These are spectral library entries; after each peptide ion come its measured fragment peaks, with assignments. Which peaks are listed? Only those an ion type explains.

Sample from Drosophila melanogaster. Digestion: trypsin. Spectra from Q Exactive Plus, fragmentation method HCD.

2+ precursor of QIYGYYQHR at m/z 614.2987
86.10 25 imm. L/I
101.07 10 a1
110.07 12 imm. H
136.08 56 imm. Y
175.12 29 y1
193.10 5 int. YG-CO
214.16 71 a2
221.09 5 int. YG
224.14 22 b2-H2O
225.12 7 b2-NH3
242.15 25 b2
312.18 15 y2
387.20 7 b3-H2O
388.19 13 b3-NH3
412.20 17 y6++
440.24 13 y3
445.21 18 b4-NH3
493.73 31 y7++
603.30 37 y4
605.29 75 precursor-H2O++
766.36 17 y5
823.39 54 y6
969.43 5 y7-NH3
986.45 100 y7
Chance of being right: 99%

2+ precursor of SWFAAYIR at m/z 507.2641
86.10 65 imm. L/I
120.08 23 imm. F
136.08 6 imm. Y
175.12 15 y1
219.11 3 int. FA
246.12 79 a2
256.11 4 b2-H2O
274.12 55 b2
421.19 6 b3
451.27 6 y3
453.21 3 int. FAAY
522.30 20 y4
593.34 46 y5
740.41 100 y6
Chance of being right: 99%